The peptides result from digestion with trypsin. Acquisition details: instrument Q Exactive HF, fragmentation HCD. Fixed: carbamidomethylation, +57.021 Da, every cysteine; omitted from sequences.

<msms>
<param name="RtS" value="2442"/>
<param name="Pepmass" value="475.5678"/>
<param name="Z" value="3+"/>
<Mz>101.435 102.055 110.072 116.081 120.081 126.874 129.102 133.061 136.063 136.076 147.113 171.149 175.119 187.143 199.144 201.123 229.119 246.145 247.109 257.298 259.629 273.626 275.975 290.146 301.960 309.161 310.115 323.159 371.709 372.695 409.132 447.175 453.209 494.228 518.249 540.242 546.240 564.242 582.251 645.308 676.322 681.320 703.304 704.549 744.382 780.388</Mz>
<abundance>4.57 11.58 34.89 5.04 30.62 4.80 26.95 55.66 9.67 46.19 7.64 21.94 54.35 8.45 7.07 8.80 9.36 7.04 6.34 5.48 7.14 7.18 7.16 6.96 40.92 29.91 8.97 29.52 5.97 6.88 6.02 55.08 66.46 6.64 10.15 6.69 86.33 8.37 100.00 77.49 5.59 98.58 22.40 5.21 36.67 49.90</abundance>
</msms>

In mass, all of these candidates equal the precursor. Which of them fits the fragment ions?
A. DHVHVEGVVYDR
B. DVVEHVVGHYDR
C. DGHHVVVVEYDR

Answer: C
Series b and y, matched ions: 3 for A, 3 for B and 14 for C.

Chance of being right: 99%
Annotation: 102.055 -> imm(E), 110.072 -> imm(H), 136.076 -> imm(Y), 171.149 -> internal-VV-CO, 175.119 -> y1, 199.144 -> internal-VV, 201.123 -> internal-VE-CO, 229.119 -> internal-VE, 273.626 -> b5++, 290.146 -> y2, 310.115 -> b3, 323.159 -> b6++, 372.695 -> b7++, 447.175 -> b4, 453.209 -> y3, 518.249 -> a5, 546.240 -> b5, 564.242 -> y4-H2O, 582.251 -> y4, 645.308 -> b6, 681.320 -> y5, 744.382 -> b7, 780.388 -> y6